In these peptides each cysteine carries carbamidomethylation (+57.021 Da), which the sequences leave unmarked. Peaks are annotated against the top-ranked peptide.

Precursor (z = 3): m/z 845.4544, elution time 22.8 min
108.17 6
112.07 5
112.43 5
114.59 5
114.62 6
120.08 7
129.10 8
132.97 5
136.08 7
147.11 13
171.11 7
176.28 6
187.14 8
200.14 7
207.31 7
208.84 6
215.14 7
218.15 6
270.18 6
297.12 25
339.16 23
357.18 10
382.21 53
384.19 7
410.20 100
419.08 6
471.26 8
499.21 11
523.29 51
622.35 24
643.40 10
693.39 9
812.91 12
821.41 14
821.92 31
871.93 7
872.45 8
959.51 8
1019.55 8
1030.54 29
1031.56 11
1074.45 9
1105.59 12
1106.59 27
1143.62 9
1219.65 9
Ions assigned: 147.11 -> y1 +K; 218.15 -> y2 +A; 643.40 -> y6; 959.51 -> y9 +NSD; 1030.54 -> y10 +A; 1143.62 -> y11 +L; 821.41 -> y16 2+; 297.12 -> b3 +(pyro)-QNA; 410.20 -> b4 +I; 523.29 -> b5 +I; 622.35 -> b6 +V; 693.39 -> b7 +A; 129.10 -> y1-H2O; 200.14 -> y2-H2O; 812.91 -> y16-NH3 2+; 382.21 -> a4; 171.11 -> int. VA; 270.18 -> int. VAV; 384.19 -> int. TPAN; 499.21 -> int. PANTD
Top hit: (pyro)-QNAIIVAVTPANTDLANSDALQLAK
Confidence: almost certain, 99%
PTMs: cyclisation to pyroglutamate on the N-terminus
Formula: C110H184N30O38
Precursor mass error: +1.0 ppm
Explained intensity: 62%
Bonds covered: 12 of 24
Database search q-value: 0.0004
Protein's organism: Dictyostelium discoideum
Order not shown by the fragments: Q1-A3, V8-T9, P10-D14, N17-D19, A20-L23

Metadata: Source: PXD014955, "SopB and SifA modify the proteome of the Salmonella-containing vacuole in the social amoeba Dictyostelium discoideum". The study's record names Dictyostelium discoideum and Salmonella enterica subsp. enterica serovar Typhimurium str. 14028S. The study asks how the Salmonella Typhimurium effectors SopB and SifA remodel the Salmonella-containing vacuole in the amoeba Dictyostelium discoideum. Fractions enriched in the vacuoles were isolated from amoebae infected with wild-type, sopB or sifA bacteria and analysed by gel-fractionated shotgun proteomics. Experimental condition: fraction: gel slice 3. Proteins were digested with trypsin. MS instrument: Q Exactive | fragmentation: HCD.